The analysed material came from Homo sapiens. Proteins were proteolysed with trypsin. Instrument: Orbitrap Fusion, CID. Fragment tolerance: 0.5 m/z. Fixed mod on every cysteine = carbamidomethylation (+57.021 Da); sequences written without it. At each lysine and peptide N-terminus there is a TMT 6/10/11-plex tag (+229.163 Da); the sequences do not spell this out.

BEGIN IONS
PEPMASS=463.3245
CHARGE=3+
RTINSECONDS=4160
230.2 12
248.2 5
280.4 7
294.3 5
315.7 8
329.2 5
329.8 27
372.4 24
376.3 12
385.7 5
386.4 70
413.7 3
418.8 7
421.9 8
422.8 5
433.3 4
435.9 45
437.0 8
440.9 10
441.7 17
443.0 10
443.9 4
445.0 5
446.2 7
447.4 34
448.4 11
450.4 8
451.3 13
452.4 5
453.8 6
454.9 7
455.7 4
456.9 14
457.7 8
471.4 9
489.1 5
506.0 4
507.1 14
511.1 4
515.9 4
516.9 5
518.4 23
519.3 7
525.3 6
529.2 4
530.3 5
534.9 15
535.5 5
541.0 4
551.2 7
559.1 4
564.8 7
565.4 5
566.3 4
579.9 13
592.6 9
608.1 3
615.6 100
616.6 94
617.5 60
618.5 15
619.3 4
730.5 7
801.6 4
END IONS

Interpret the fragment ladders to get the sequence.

Precursor m/z 463.3245, charge 3+, neutral mass 1386.952 Da.

The y series is read from the C-terminus and starts from water plus a proton (19.018):
y1 376.3: +357.3 = K(+229.16)
y2 447.4: +71.1 = A
y3 518.4: +71.0 = A
y5 730.5: +212.1 = a mass that would fit D + P, or L/I + V
y6 801.6: +71.1 = A
Intact peptide (MH+) less the final y ion: 586.4 = K(+229.16) with the terminal +229.16

Together the steps give KA<gap 212.1>AAK, with each open stretch written as its mass.

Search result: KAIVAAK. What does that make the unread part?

Gap 212.1 -> IV (212.152)
Its calculated mass is 1386.953 Da, and the precursor gives 1386.952.

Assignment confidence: very high
Interpreted peaks:
- b3 2+, 386.4
- b4 2+, 435.9
- y2, 447.4
- b2 2+, 329.8
- y3, 518.4
- b6 2+, 507.1
- y1, 376.3
- y2 iso1, 448.4
- b5 2+, 471.4
- y3 iso1, 519.3
- y5, 730.5
- y6, 801.6